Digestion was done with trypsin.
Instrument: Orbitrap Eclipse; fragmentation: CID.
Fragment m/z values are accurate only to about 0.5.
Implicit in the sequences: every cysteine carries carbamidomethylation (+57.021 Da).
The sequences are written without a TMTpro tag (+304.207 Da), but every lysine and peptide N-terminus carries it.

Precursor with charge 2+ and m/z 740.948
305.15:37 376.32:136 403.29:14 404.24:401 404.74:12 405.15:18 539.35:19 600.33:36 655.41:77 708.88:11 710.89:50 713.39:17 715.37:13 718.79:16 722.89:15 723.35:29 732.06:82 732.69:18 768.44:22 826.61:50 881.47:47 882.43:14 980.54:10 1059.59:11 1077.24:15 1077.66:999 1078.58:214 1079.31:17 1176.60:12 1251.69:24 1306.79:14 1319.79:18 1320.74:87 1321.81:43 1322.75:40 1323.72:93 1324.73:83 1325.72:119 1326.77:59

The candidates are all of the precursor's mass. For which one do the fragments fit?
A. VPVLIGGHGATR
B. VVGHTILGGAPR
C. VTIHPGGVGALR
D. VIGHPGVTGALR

Final answer: A, VPVLIGGHGATR. Number of matched b and y ions: 11 for A, 4 for B, 4 for C and 4 for D.

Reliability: 99%
Labelled peaks: {"1077.66": "y11+", "404.24": "y4+", "1078.58": "y11+ 13C", "376.32": "a1+", "732.06": "precursor-H2O++", "655.41": "y7+", "826.61": "b5+", "881.47": "y9+", "600.33": "b3+", "768.44": "y8+", "882.43": "y9+ 13C", "1306.79": "b11+"}